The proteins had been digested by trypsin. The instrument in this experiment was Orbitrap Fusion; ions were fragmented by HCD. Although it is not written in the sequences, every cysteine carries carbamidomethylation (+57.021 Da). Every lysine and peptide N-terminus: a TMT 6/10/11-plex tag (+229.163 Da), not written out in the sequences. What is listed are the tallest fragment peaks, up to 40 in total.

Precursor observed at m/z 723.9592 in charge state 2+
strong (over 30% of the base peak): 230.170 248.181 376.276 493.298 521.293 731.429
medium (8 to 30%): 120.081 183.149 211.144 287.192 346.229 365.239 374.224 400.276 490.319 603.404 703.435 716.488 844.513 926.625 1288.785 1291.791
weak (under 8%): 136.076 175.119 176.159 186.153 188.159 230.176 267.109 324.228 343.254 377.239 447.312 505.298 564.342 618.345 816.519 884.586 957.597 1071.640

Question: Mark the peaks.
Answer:
intact tag	230.170
b3	521.293
b5	731.429
y1	376.276
a3	493.298
y2	490.319
y3	603.404
b2	374.224
Imm-F	120.081
b6	844.513
y6	926.625
a5	703.435
y4	716.488
internal-PL	211.144
internal-PL-CO	183.149
a2	346.229
b1	287.192
a6	816.519
internal-PLI	324.228
b7	957.597
b4	618.345
b8	1071.640

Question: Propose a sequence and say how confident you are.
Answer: GSFPLIINK - very strong, 99%

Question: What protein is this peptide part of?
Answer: T-cell surface glycoprotein CD4 (Cd4, P05540), residues 92 to 100.

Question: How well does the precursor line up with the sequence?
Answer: The error is +1.8 ppm, given a calculated m/z of 723.9579.

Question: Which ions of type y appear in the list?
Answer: y1, y2, y3, y4 and y6.